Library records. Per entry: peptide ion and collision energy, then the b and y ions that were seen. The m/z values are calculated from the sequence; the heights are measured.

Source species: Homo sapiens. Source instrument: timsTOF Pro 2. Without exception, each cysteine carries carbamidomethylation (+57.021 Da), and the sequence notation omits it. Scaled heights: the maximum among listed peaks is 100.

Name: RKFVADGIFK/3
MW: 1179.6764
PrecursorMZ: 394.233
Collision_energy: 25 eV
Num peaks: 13
285.203 71 b2
294.181 95 y2
301.692 48 b5²⁺
407.265 48 y3
432.272 71 b3
464.287 80 y4
531.340 100 b4
579.314 79 y5
602.377 74 b5
650.351 33 y6
717.404 17 b6
749.419 36 y7
774.426 17 b7

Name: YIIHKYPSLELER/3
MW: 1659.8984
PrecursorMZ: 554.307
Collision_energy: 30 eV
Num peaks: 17
277.155 62 b2
304.162 91 y2
409.732 37 b6²⁺
417.246 52 y3
422.232 78 y7²⁺
527.298 14 b4
546.288 77 y4
567.811 100 y9²⁺
636.341 34 y10²⁺
655.393 28 b5
659.372 65 y5
746.404 27 y6
749.425 32 y12²⁺
818.456 14 b6
843.457 54 y7
1006.520 72 y8
1134.615 54 y9

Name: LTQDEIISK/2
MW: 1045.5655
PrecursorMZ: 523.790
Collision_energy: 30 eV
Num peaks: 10
234.145 46 y2
347.229 51 y3
458.225 17 b4
460.313 76 y4
587.267 78 b5
589.356 41 y5
700.351 36 b6
704.383 56 y6
832.441 100 y7
933.489 19 y8

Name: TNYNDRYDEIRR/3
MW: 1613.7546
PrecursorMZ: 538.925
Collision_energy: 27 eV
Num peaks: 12
331.220 51 y2
444.304 72 y3
504.273 33 y7²⁺
561.786 100 y8²⁺
573.347 23 y4
618.808 12 y9²⁺
688.374 10 y5
700.339 48 y10²⁺
720.829 20 b11²⁺
757.361 10 y11²⁺
1042.422 45 b8
1171.465 22 b9